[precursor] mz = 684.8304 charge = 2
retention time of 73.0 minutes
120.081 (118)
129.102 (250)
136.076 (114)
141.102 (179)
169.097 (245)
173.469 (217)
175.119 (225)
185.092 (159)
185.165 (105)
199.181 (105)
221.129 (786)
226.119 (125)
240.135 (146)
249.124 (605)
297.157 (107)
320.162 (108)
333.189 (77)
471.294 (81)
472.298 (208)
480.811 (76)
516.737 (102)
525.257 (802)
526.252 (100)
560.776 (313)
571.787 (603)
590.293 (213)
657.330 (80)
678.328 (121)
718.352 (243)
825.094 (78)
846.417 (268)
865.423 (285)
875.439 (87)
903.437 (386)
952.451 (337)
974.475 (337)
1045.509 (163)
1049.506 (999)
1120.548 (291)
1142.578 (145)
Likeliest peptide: TFAPSFQQEASR, probability 99%
Modified residues: none
Chemical formula: C60H89N17O20
Mass error: -0.5 ppm
Protein match: CUB domain-containing protein 1 (CDCP1, Q9H5V8)
Species: Homo sapiens
Measured neutral mass: 1367.646 Da
Labelled peaks:
mz,ion
120.081,immonium F
141.102,int AP-28
169.097,int AP
175.119,y1
185.092,int PS
221.129,a2
249.124,b2
320.162,b3
333.189,y3
516.737,y9-17^2
525.257,y9^2
560.776,y10^2
590.293,y5
718.352,y6
865.423,y7
952.451,y8
1049.506,y9
1120.548,y10

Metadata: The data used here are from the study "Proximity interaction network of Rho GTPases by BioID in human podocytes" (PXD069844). Sampled organism(s): Homo sapiens. Conditions of this sample: material: immortalized podocytes, streptavidin pulldown; treatment: BioID bait Rac1; genotype: nucleotide-free mutant. The digesting enzyme was trypsin. Which instrument? Orbitrap Fusion.